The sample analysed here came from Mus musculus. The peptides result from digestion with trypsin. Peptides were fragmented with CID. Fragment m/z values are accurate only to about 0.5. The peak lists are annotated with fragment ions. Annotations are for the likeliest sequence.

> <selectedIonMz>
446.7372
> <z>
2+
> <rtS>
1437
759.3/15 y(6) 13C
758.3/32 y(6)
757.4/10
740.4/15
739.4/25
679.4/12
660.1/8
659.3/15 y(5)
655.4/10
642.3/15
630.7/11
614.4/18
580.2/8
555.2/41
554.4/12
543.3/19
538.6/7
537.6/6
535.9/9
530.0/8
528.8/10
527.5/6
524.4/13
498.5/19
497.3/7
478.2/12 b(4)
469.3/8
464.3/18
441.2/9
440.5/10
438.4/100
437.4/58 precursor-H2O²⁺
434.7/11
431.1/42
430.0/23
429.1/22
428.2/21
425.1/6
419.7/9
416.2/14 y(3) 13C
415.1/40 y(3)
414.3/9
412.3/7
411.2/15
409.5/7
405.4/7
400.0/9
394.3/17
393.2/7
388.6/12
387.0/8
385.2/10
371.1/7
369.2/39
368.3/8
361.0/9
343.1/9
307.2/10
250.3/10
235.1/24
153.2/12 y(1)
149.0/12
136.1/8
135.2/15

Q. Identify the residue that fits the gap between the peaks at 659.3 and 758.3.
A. Taking the difference yields 99.0, in agreement with valine (V), residue mass 99.1.

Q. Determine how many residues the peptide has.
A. 7 amino acid residues.

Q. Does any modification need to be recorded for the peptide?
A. Yes, specifically a heavy SILAC label on K1 and a heavy SILAC label on K7.

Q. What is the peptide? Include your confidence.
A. K(+6.02)VEDMMK(+6.02) - confident, 98%

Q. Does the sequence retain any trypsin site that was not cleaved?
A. No.

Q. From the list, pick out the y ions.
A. y1, y3, y5 and y6.

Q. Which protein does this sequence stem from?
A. Elongation factor 2 (Eef2, P58252), residues 252 to 258.